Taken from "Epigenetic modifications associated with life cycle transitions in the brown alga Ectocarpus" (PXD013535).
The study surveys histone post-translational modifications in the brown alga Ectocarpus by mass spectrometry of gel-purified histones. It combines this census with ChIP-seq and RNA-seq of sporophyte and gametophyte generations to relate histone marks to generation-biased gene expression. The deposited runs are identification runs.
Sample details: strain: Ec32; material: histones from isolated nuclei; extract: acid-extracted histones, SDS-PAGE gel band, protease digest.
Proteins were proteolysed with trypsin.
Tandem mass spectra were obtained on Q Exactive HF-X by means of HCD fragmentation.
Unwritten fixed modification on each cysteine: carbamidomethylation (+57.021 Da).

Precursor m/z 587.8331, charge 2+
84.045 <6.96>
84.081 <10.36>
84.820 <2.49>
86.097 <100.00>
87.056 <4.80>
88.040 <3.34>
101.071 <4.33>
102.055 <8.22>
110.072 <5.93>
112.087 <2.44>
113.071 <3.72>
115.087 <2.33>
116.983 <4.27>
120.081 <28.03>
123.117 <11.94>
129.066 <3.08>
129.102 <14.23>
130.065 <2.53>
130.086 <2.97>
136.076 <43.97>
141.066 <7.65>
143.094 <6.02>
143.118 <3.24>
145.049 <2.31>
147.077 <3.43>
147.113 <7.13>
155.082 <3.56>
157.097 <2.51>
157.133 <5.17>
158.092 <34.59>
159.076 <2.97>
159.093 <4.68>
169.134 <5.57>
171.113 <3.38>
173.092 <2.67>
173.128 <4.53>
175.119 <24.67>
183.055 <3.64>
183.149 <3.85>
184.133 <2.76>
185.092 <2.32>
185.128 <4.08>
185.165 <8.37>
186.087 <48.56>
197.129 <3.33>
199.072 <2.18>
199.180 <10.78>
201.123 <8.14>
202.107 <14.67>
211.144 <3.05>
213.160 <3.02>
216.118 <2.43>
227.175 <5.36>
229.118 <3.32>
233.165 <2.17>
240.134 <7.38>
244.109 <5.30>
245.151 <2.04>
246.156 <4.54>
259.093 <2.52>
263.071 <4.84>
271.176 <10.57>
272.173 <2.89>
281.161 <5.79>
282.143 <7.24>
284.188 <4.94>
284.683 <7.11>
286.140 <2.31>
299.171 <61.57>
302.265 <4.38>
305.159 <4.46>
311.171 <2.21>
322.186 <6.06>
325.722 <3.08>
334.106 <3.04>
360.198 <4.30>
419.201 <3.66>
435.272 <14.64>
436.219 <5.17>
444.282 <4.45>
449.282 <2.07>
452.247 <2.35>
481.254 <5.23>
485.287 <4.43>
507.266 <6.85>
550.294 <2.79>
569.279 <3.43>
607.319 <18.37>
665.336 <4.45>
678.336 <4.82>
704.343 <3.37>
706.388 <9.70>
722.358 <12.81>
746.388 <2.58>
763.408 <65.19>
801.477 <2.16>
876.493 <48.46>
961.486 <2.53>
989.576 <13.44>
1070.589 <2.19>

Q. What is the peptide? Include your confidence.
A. NALLGVGDIFR 0.99

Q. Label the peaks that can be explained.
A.
86.097: imm(L/I)
87.056: a1
88.040: imm(D)
112.087: imm(R-NH3)
120.081: imm(F)
129.102: int(GV-CO)
143.118: int(LG-CO)
157.097: int(GV)
157.133: int(AL-CO)
158.092: a2
171.113: int(LG)
175.119: y1
185.128: int(AL)
186.087: b2
199.180: int(LL-CO)
201.123: int(DI-CO)
227.175: int(LL)
229.118: int(DI)
271.176: a3
281.161: b3-H2O
282.143: b3-NH3
286.140: int(GDI)
299.171: b3
305.159: y2-NH3
322.186: y2
435.272: y3
452.247: b5-NH3
550.294: y4
607.319: y5
706.388: y6
746.388: y7-NH3
763.408: y7
876.493: y8
989.576: y9

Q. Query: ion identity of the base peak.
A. m/z 86.097, ion imm(L/I), the immonium ion of leucine or isoleucine.

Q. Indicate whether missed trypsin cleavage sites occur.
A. It has none.